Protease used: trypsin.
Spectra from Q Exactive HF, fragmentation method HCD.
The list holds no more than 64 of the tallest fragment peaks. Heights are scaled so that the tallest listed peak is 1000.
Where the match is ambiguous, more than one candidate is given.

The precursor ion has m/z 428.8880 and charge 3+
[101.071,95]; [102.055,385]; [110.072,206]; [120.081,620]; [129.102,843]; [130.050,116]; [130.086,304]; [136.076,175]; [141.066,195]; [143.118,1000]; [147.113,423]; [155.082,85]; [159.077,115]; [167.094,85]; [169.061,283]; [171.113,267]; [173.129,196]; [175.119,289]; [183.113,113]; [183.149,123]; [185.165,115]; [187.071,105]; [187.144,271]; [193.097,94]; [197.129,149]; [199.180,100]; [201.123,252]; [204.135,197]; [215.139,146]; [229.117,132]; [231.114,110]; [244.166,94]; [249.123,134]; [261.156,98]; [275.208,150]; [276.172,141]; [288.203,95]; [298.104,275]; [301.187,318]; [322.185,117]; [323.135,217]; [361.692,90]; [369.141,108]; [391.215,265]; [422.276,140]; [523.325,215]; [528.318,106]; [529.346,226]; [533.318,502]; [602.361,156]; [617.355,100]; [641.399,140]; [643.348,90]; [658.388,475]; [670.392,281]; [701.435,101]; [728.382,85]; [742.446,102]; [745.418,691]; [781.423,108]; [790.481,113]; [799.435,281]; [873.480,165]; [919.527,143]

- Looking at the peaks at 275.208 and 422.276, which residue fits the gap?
  The step is 147.068; phenylalanine (F) has residue mass 147.068 and matches it.

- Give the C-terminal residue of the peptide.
  Lysine (K)

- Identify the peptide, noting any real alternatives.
  * EGEAVEFTFKK - confident

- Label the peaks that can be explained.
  {"147.113": "y1", "275.208": "y2", "422.276": "y3", "523.325": "y4", "670.392": "y5", "799.435": "y6", "187.071": "b2", "129.102": "y1-18", "130.086": "y1-17", "781.423": "y6-18", "391.215": "y6-18(2+)", "169.061": "b2-18", "298.104": "b3-18", "369.141": "b4-18", "102.055": "a1", "159.077": "a2", "120.081": "imm(F)"}

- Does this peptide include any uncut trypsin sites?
  Missed sites: 1, after K10.